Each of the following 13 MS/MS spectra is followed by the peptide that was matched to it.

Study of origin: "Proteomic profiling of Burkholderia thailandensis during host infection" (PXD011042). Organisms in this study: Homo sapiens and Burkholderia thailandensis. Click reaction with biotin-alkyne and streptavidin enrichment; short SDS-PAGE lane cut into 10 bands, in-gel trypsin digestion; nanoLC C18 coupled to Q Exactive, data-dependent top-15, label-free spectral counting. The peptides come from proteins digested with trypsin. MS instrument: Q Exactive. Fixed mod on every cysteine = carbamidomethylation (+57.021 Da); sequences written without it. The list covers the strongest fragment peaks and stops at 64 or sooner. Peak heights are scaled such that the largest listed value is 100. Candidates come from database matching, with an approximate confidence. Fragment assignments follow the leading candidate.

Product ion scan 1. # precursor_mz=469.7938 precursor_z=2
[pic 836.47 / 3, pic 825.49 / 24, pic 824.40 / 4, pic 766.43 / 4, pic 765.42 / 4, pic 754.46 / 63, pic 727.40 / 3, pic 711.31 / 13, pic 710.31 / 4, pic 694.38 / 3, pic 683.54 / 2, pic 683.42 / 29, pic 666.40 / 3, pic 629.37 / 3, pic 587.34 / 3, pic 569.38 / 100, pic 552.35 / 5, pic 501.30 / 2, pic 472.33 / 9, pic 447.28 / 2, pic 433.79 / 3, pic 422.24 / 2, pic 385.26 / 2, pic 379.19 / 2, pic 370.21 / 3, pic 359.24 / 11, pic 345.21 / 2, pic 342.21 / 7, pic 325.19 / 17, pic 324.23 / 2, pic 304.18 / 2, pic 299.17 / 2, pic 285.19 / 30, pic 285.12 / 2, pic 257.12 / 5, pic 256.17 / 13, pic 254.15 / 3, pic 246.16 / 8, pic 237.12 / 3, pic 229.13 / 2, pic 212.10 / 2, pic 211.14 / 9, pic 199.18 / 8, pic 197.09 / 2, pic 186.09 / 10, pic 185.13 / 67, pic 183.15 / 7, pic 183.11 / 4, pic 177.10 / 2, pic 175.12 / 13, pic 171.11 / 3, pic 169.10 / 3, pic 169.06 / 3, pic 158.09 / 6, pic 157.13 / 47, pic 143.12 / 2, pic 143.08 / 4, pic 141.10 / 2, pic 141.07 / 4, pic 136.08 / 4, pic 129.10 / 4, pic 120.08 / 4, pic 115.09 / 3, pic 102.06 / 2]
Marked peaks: y5 at 569.38, b2 at 185.13, y7 at 754.46, a2 at 157.13, y5²⁺ at 285.19, y6 at 683.42, y8 at 825.49, int NPL at 325.19, b3 at 256.17, y1 at 175.12, y3 at 359.24, int AN at 186.09, int PL at 211.14, y4 at 472.33, y2 at 246.16, y6²⁺ at 342.21, int PL-CO at 183.15, y1-NH3 at 158.09, int AAN at 257.12, y5-NH3 at 552.35, int AA at 143.08, b4 at 370.21, int AA-CO at 115.09, y6-NH3 at 666.40, int PLL at 324.23, int NP at 212.10, y2-NH3 at 229.13
Peptide call: LAANPLLAR
Probability: 99%
Precursor mass error: +2.3 ppm | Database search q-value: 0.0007 | Taxon: Burkholderia thailandensis | Residues whose order the peaks leave open: none

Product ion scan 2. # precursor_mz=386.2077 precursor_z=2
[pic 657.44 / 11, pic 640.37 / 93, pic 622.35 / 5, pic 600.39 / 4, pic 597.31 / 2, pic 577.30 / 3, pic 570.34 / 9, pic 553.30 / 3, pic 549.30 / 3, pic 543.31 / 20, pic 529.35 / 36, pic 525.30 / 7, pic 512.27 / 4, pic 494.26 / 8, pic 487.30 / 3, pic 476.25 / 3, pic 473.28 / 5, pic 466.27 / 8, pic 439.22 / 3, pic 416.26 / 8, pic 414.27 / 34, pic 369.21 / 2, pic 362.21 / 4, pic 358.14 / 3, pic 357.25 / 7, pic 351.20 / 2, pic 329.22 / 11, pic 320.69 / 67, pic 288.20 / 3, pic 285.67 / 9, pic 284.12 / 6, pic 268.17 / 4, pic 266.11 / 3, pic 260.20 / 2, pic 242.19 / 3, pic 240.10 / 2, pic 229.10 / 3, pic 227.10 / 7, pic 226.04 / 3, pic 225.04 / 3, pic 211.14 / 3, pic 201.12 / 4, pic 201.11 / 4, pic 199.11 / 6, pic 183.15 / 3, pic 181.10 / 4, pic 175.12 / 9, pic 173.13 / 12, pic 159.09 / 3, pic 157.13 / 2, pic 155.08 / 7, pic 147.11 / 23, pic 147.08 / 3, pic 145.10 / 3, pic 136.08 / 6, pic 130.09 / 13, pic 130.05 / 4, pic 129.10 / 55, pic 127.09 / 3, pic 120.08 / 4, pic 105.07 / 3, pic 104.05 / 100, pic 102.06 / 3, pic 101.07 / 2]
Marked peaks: Imm-M at 104.05, y6 at 640.37, y6²⁺ at 320.69, y1-H2O at 129.10, y4 at 414.27, y1 at 147.11, y5 at 543.31, y1-NH3 at 130.09, int PEGPL at 494.26, int PE at 227.10, y3 at 357.25, y5-H2O at 525.30, int GP at 155.08, int PE-CO at 199.11, int PEG at 284.12, y6-H2O at 622.35, int GPL at 268.17, a2 at 201.11, y2-H2O at 242.19, int PL-CO at 183.15, int PEG-H2O at 266.11, int GP-CO at 127.09, int PL at 211.14, b3 at 358.14, b2 at 229.10, Imm-E at 102.06, y2 at 260.20
Peptide call: MPEGPLK
Probability: 99%
Precursor mass error: +1.5 ppm | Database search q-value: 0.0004 | Taxon: Burkholderia thailandensis | Residues whose order the peaks leave open: none

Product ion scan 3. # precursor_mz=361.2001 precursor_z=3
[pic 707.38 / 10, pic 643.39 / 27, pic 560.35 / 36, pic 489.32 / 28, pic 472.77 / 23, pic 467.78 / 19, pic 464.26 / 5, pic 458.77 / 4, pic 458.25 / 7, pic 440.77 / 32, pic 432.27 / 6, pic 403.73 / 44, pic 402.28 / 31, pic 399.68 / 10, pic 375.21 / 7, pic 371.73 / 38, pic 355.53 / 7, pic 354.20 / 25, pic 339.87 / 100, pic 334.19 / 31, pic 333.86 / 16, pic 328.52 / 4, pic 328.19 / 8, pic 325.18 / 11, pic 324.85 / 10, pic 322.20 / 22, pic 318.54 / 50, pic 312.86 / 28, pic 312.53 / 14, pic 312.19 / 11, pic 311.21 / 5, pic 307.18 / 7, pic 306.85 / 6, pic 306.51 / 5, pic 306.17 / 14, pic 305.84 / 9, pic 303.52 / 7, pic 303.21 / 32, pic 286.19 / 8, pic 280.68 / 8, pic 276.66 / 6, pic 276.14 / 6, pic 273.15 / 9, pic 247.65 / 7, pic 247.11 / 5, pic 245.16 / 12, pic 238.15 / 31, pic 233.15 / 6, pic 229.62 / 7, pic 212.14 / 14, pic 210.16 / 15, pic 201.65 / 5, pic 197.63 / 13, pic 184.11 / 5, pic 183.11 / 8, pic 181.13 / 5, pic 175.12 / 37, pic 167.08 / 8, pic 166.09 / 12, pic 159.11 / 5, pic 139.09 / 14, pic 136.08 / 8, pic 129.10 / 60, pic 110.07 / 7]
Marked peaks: prec-CH4SO³⁺ at 339.87, y7²⁺ at 403.73, y7-CH4SO²⁺ at 371.73, y1 at 175.12, y5 at 560.35, y2 at 303.21, y3 at 402.28, y4 at 489.32, y6-CH4SO at 643.39, y6²⁺ at 354.20, y6-CH4SO²⁺ at 322.20, y8²⁺ at 467.78, b2-CH4SO at 212.14, y4²⁺ at 245.16, y8³⁺ at 312.19, y6 at 707.38, y2-NH3 at 286.19, y5²⁺ at 280.68, b3 at 375.21, b2 at 276.14, y3²⁺ at 201.65, b3-CH4SO at 311.21
Peptide call: M(ox)KVM(ox)ASVKR
Probability: 99%
Precursor mass error: +0.1 ppm | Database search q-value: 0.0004 | Taxon: Burkholderia thailandensis | Residues whose order the peaks leave open: none

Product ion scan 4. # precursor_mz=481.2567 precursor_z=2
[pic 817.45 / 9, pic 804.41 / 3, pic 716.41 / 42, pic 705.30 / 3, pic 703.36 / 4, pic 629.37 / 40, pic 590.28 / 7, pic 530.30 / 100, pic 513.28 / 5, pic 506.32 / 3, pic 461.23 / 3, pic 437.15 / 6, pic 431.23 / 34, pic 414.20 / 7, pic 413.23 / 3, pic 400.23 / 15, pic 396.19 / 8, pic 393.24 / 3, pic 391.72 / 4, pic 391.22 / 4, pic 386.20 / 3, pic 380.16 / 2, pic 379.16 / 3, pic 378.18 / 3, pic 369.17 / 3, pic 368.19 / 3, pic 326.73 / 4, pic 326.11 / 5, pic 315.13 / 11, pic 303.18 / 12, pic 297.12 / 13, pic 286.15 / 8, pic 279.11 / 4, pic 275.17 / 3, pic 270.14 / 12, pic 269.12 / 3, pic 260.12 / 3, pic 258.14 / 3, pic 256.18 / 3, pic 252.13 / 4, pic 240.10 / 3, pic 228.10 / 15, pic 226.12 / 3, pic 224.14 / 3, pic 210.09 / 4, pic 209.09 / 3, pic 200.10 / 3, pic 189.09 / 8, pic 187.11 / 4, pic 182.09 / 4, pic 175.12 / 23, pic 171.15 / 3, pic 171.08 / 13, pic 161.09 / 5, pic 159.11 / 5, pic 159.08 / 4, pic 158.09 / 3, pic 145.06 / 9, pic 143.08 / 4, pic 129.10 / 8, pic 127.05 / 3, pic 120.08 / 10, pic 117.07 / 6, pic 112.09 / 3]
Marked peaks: y4 at 530.30, y6 at 716.41, y5 at 629.37, y3 at 431.23, y1 at 175.12, y7-H2O²⁺ at 400.23, b3-H2O at 228.10, int ST-H2O at 171.08, y2 at 303.18, b4-H2O at 315.13, y7 at 817.45, b2 at 145.06, int ST at 189.09, y2-NH3 at 286.15, b5-H2O at 414.20, a2 at 117.07, int SV-CO at 159.11, int ST-CO at 161.09, int SV at 187.11, y3-H2O at 413.23, y1-NH3 at 158.09, Imm-R-NH3 at 112.09, b2-H2O at 127.05
Peptide call: GSTSVVQQR
Probability: 99%
Precursor mass error: -0.0 ppm | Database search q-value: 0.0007 | Taxon: Burkholderia thailandensis | Residues whose order the peaks leave open: G1-S2

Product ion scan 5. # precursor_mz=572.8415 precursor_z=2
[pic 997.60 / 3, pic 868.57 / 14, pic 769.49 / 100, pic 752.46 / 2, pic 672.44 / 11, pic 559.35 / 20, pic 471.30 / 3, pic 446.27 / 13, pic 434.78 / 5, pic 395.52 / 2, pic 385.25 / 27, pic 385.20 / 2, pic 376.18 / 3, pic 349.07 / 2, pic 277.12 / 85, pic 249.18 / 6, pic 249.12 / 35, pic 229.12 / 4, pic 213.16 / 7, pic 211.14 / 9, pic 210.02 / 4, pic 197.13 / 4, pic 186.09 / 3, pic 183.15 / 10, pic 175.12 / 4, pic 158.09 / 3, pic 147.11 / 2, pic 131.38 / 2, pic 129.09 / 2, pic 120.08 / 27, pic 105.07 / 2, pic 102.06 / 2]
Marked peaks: y7 at 769.49, b2 at 277.12, a2 at 249.12, y7²⁺ at 385.25, Imm-F at 120.08, y5 at 559.35, y8 at 868.57, y4 at 446.27, y6 at 672.44, int PL-CO at 183.15, int PL at 211.14, y8²⁺ at 434.78, y1 at 175.12, int VP at 197.13, int EV at 229.12, y9 at 997.60, y1-NH3 at 158.09, b3 at 376.18, y7-NH3 at 752.46, Imm-E at 102.06
Peptide call: FEVPLLGLTR
Probability: 99%
Precursor mass error: +2.8 ppm | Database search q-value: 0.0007 | Taxon: Burkholderia thailandensis | Residues whose order the peaks leave open: G7-T9

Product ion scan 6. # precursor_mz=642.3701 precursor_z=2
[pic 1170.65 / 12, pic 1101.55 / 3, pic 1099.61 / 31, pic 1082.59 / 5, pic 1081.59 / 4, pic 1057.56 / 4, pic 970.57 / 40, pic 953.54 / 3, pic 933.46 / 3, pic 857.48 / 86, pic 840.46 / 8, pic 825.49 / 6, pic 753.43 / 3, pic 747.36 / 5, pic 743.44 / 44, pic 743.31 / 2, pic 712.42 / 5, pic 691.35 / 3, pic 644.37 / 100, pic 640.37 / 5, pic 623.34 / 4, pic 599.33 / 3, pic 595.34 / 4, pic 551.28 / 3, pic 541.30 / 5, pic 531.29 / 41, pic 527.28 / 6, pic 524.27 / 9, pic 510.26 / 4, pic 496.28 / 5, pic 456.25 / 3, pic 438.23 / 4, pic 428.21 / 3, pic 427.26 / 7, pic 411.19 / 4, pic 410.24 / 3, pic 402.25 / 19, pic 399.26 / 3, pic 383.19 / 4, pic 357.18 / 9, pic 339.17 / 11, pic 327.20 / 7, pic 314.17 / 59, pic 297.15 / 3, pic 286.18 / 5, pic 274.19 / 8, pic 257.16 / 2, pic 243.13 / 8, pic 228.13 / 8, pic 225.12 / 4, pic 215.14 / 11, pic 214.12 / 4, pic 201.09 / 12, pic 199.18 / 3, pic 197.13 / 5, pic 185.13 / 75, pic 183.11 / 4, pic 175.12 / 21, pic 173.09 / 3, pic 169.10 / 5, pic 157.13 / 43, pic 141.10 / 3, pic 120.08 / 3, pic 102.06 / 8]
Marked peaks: y5 at 644.37, y7 at 857.48, b2 at 185.13, b3 at 314.17, y6 at 743.44, a2 at 157.13, y4 at 531.29, y8 at 970.57, y9 at 1099.61, y1 at 175.12, y3 at 402.25, int AE at 201.09, y10 at 1170.65, int ELN-H2O at 339.17, int EL-CO at 215.14, int ELN at 357.18, b5-NH3 at 524.27, y2 at 274.19, int EL at 243.13, Imm-E at 102.06, y7-NH3 at 840.46, int LN at 228.13, int LNV at 327.20, b4 at 427.26, b5 at 541.30, a3 at 286.18, y9-NH3 at 1082.59, b6 at 640.37, int EL-H2O at 225.12, b6-NH3 at 623.34, int NV at 214.12, y9-H2O at 1081.59, a4 at 399.26, y8-NH3 at 953.54, int AELN at 428.21, int AE-CO at 173.09, y2-NH3 at 257.16
Peptide call: LAELNVLEQVR
Probability: 99%
Precursor mass error: +0.9 ppm | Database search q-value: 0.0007 | Taxon: Burkholderia thailandensis | Residues whose order the peaks leave open: none

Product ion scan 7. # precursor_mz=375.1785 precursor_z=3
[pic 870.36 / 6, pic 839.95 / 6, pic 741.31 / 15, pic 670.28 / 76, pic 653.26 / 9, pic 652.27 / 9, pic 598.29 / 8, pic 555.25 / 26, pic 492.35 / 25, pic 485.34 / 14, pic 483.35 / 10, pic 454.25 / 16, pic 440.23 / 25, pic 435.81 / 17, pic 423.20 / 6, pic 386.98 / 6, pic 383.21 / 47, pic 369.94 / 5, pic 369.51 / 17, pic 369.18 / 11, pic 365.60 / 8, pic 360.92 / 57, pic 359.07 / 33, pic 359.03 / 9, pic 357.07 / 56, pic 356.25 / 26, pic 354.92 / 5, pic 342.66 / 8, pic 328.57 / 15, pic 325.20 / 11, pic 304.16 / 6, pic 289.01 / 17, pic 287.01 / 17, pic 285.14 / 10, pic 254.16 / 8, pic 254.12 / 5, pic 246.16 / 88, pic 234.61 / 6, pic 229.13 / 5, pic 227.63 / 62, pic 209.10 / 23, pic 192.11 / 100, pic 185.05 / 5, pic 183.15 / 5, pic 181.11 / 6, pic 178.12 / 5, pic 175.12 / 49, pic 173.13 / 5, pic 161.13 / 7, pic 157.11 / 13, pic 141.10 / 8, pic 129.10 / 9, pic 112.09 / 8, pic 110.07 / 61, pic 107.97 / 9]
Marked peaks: y3²⁺ at 192.11, y2 at 246.16, b6 at 670.28, y4²⁺ at 227.63, Imm-H at 110.07, y1 at 175.12, y3 at 383.21, b5 at 555.25, b4 at 440.23, int AH at 209.10, prec-NH3³⁺ at 369.51, y4 at 454.25, b7 at 741.31, y1-H2O at 157.11, b3 at 325.20, prec-H2O³⁺ at 369.18, y5²⁺ at 285.14, b6-NH3 at 653.26, b6-H2O at 652.27, Imm-R-NH3 at 112.09, b2 at 254.16, y6²⁺ at 342.66, y8 at 870.36, b4-NH3 at 423.20, int AH-CO at 181.11, y2-NH3 at 229.13
Peptide call: RPADDDAHAR
Probability: 99%
Precursor mass error: -2.6 ppm | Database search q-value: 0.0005 | Taxon: Burkholderia thailandensis | Residues whose order the peaks leave open: R1-P2

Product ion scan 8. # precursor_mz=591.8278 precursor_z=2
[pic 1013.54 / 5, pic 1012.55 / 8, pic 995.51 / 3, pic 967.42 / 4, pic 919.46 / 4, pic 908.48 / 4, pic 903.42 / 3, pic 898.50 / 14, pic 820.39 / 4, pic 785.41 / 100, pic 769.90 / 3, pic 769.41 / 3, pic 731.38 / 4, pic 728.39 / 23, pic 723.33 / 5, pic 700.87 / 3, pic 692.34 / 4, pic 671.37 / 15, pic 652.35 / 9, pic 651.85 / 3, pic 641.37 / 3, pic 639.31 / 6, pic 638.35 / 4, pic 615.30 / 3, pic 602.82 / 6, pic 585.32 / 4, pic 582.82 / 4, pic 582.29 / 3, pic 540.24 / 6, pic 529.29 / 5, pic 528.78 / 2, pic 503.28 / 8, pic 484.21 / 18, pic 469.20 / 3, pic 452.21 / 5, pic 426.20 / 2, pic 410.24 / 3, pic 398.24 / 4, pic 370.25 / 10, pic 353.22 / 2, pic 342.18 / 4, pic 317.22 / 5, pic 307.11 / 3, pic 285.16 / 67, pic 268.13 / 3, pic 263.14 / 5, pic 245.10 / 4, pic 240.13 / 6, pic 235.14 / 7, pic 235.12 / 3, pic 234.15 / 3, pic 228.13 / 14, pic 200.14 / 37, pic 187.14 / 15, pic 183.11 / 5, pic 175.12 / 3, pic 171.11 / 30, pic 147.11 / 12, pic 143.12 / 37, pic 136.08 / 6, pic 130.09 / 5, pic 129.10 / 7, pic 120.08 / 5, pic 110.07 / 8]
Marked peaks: y9 at 785.41, b3 at 285.16, int IN-CO at 200.14, a2 at 143.12, b2 at 171.11, y8 at 728.39, y7 at 671.37, int IN at 228.13, y10 at 898.50, y1 at 147.11, a4 at 370.25, y5 at 503.28, y11 at 1012.55, y1-H2O at 129.10, y3 at 317.22, y1-NH3 at 130.09, prec-H2O²⁺ at 582.82, b4 at 398.24, int NIGG at 342.18, b11-H2O at 919.46, b3-NH3 at 268.13, int PAGEA at 426.20
Peptide call: GINIGGPAGEAVK
Probability: 99%
Precursor mass error: +0.5 ppm | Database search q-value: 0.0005 | Taxon: Burkholderia thailandensis | Residues whose order the peaks leave open: G1-I2, P7-A8, G9-E10, A11-V12

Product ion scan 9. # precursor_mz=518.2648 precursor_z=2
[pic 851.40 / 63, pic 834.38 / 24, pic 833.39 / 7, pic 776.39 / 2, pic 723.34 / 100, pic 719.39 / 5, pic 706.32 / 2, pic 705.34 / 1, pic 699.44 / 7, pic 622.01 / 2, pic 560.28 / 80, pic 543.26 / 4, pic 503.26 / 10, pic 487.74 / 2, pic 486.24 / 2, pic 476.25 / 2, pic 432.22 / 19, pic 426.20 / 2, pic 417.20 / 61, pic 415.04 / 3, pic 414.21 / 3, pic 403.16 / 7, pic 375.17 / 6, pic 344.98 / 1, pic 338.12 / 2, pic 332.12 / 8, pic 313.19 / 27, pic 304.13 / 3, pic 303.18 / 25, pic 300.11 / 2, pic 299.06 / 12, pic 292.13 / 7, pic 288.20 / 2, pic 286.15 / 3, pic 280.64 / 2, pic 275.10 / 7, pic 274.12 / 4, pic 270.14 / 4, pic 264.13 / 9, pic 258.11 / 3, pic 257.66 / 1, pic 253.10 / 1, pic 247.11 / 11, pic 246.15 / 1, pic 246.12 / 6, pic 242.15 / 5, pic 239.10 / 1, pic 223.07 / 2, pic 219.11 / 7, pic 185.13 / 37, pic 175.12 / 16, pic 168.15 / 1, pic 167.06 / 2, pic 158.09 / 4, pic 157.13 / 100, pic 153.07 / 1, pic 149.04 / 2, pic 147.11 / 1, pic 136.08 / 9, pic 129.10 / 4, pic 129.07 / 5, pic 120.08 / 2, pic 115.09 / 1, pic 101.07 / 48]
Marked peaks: y7 at 723.34, a2 at 157.13, y6 at 560.28, y8 at 851.40, y8-H2O²⁺ at 417.20, Imm-Q at 101.07, b2 at 185.13, b3 at 313.19, y3 at 303.18, y8-NH3 at 834.38, y4 at 432.22, y1 at 175.12, y5 at 503.26, int QY-CO at 264.13, Imm-Y at 136.08, y8-H2O at 833.39, int QY at 292.13, int GA at 129.07, int IQ at 242.15, y1-NH3 at 158.09, y4-H2O at 414.21, int GAE at 258.11, y3-NH3 at 286.15, b4 at 476.25, y8²⁺ at 426.20, y6²⁺ at 280.64, y7-NH3 at 706.32, y5-NH3 at 486.24, y2 at 246.15, y7-H2O at 705.34
Peptide call: AIQYGAEGAR
Probability: 99%
Precursor mass error: +0.5 ppm | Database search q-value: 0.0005 | Taxon: Burkholderia thailandensis | Residues whose order the peaks leave open: A1-I2

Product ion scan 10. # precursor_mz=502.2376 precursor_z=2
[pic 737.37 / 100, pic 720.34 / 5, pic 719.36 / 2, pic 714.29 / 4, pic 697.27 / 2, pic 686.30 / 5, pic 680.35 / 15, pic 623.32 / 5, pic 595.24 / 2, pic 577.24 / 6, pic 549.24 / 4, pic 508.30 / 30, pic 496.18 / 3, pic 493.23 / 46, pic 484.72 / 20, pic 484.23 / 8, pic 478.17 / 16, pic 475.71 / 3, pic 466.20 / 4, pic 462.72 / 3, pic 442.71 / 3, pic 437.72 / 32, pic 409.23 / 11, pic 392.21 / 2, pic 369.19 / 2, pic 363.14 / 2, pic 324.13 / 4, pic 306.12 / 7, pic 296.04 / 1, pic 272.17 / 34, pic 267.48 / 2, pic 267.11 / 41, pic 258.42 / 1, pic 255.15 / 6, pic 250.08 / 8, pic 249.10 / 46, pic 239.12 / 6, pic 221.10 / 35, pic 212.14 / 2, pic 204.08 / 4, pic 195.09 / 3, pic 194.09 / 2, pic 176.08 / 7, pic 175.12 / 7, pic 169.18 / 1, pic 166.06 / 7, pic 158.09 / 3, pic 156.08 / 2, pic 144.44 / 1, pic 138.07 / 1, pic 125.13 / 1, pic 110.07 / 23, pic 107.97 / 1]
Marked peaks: y7 at 737.37, b2-H2O at 249.10, prec-H2O²⁺ at 493.23, b2 at 267.11, y2 at 272.17, y8²⁺ at 437.72, y4 at 508.30, Imm-H at 110.07, b5-H2O at 478.17, y6 at 680.35, y3 at 409.23, y1 at 175.12, b3-H2O at 306.12, y2-NH3 at 255.15, a2 at 239.12, b6-H2O at 577.24, y5 at 623.32, y7-NH3 at 720.34, b3 at 324.13, b7-H2O at 714.29, b5 at 496.18, int HG at 195.09, y1-NH3 at 158.09, b6 at 595.24, b4-H2O at 363.14, y7-H2O at 719.36, y3-NH3 at 392.21, y7²⁺ at 369.19
Peptide call: EHGGDVHPR
Probability: 99%
Precursor mass error: -2.5 ppm | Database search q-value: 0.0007 | Taxon: Burkholderia thailandensis | Residues whose order the peaks leave open: none

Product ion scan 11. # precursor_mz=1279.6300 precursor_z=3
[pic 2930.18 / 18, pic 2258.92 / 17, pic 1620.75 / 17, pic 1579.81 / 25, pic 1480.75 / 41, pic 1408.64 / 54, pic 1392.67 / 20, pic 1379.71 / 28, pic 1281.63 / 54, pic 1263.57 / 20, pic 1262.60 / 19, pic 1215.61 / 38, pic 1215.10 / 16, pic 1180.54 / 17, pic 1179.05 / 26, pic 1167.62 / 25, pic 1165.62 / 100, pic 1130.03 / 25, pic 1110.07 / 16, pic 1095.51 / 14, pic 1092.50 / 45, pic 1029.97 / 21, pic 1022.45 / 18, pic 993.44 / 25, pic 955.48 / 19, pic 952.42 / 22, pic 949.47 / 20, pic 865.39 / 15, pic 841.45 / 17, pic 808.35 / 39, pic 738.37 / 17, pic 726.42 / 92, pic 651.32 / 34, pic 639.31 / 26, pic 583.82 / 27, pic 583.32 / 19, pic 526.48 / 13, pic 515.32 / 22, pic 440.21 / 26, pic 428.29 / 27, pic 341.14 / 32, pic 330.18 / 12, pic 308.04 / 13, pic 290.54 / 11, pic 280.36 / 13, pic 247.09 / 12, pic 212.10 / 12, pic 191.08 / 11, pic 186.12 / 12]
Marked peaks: y11 at 1165.62, y7 at 726.42, b14 at 1408.64, b11 at 1092.50, y14 at 1480.75, b7 at 808.35, int NPE at 341.14, y13 at 1379.71, y11²⁺ isotope at 583.82, y4 at 428.29, int PENVAQ at 639.31, b23²⁺ at 1179.05, b10 at 993.44, y15 at 1579.81, y5 at 515.32, b20²⁺ at 1029.97, b13-NH3 at 1263.57, y11²⁺ at 583.32, y9 at 955.48, y8 at 841.45, y23²⁺ at 1215.10, b8 at 865.39, int PN at 212.10
Peptide call: LDEHANQGGAVSTQPNPENVAQVTVDPLNDPNSPLAK
Probability: 90%
Precursor mass error: +1.8 ppm | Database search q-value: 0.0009 | Taxon: Burkholderia thailandensis | Residues whose order the peaks leave open: L1-Q7, G9-A10, S12-Q14, P15-V20, A21-Q22, V25-D26, P27-L28, P31-N32, P34-K37

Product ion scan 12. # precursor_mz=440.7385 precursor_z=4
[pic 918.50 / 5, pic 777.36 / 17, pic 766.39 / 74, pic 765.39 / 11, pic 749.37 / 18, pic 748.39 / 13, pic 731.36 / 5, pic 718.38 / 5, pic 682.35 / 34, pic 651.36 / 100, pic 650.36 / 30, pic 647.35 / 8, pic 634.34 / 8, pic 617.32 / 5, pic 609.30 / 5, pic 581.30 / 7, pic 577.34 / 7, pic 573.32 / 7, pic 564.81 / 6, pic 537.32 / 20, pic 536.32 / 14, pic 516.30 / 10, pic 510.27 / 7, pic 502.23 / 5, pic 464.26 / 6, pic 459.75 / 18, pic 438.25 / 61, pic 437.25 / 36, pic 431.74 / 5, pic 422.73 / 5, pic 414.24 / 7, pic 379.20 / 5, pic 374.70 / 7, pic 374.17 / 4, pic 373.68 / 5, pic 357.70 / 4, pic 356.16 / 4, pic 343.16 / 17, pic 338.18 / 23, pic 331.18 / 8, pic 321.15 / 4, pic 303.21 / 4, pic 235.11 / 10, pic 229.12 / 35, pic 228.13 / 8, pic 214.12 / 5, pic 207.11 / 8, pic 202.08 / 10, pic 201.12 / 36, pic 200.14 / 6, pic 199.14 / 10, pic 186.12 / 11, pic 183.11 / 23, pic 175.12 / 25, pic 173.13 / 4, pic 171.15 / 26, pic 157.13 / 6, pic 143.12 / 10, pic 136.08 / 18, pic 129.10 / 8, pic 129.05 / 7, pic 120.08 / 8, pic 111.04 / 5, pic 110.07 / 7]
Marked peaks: y8²⁺ at 459.75, y6 at 748.39, y9²⁺ at 516.30, b2 at 202.08, y1-H2O at 129.10, y10²⁺ at 573.32, y6²⁺ at 374.70, y10-NH3²⁺ at 564.81, y7-NH3²⁺ at 422.73, b5 at 502.23, y8 at 918.50, b4 at 374.17, b4-H2O at 356.16, y2 at 303.21
Peptide call: SNATQINIGISDKDRK
Probability: 90%
Precursor mass error: +1.4 ppm | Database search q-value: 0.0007 | Taxon: Burkholderia thailandensis | Residues whose order the peaks leave open: S1-N2, A3-T4, G9-I10, S11-D14, R15-K16

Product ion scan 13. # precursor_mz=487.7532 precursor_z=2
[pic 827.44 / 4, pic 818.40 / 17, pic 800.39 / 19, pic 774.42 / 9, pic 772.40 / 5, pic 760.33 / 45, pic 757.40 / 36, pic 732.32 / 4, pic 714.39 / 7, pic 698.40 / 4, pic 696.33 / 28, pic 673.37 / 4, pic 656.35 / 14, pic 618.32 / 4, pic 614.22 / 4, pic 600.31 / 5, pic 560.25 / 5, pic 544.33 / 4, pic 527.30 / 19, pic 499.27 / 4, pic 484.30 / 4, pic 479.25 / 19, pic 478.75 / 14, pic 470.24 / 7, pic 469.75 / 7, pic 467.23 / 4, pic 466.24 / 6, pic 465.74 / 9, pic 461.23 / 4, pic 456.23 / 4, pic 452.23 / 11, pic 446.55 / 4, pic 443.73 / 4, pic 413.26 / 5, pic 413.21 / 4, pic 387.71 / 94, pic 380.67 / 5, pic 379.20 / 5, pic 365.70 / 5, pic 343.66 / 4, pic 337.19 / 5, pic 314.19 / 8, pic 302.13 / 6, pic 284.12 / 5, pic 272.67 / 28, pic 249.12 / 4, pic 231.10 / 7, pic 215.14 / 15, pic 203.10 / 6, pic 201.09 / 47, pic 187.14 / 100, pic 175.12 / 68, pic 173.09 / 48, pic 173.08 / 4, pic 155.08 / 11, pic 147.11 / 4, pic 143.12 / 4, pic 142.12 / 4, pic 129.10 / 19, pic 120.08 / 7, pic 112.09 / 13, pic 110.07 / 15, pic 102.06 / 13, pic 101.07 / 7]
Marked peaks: y6²⁺ at 387.71, y1 at 175.12, a2 at 173.09, b2 at 201.09, y6-NH3 at 757.40, y4²⁺ at 272.67, y4-NH3 at 527.30, b7 at 800.39, y5-NH3 at 656.35, prec-H2O²⁺ at 478.75, Imm-E at 102.06, Imm-R-NH3 at 112.09, y7²⁺ at 452.23, y6 at 774.42, y2-NH3 at 314.19, int ET at 231.10, b3 at 302.13, int ET-CO at 203.10, y3-NH3 at 413.26, b3-H2O at 284.12, y6-NH3²⁺ at 379.20, y5²⁺ at 337.19, a7 at 772.40, y5 at 673.37, y7-NH3²⁺ at 443.73, y4 at 544.33, int ENVR at 499.27
Peptide call: AETENVRR
Probability: 95%
Precursor mass error: -2.3 ppm | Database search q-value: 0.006 | Taxon: Burkholderia thailandensis | Residues whose order the peaks leave open: N5-R7